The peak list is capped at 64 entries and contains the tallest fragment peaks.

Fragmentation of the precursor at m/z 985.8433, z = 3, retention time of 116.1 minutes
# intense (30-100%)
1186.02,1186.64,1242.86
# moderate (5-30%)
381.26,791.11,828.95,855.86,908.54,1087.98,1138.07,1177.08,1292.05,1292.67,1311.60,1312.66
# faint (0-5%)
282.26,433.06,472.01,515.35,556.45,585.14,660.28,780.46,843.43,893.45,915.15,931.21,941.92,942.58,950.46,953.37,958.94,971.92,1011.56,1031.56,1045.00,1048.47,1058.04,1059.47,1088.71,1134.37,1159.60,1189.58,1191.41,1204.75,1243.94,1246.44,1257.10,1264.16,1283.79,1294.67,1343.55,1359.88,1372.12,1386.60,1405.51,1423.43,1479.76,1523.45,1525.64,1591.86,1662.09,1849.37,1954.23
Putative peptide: (+27.99)-IAC(+57.02)VLPVLMDGIQSHPQKPFYTVGEK
Conf.: long shot
Other possibilities: none
Neutral mass: 2954.508 Da
Assigned peaks:
b5 585.14
y21+++ 791.11
y22+++ 828.95
y16++ 908.54
y24+++ 915.15
y18++ 1031.56
y19++ 1087.98
y20++ 1138.07
y21-H2O++ 1177.08
y21++ 1186.02
y22++ 1242.86
y23++ 1292.05
b14 1525.64

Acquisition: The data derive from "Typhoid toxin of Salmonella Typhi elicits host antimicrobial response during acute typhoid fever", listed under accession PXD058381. The sample comes from Homo sapiens. Plasma proteomics of human participants challenged with wild-type toxigenic or toxin-negative Salmonella Typhi, compared with uninfected baseline samples. The study asks which host proteins are released in response to typhoid toxin during bacteraemia. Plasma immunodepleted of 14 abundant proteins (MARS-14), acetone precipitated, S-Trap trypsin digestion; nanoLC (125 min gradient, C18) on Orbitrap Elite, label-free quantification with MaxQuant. Recorded for this sample: material: blood plasma, immunodepleted of 14 abundant proteins. Proteins were digested with trypsin. Spectra were recorded on LTQ Orbitrap Elite using CID fragmentation. The fragment scans are low resolution (about ±0.5 m/z).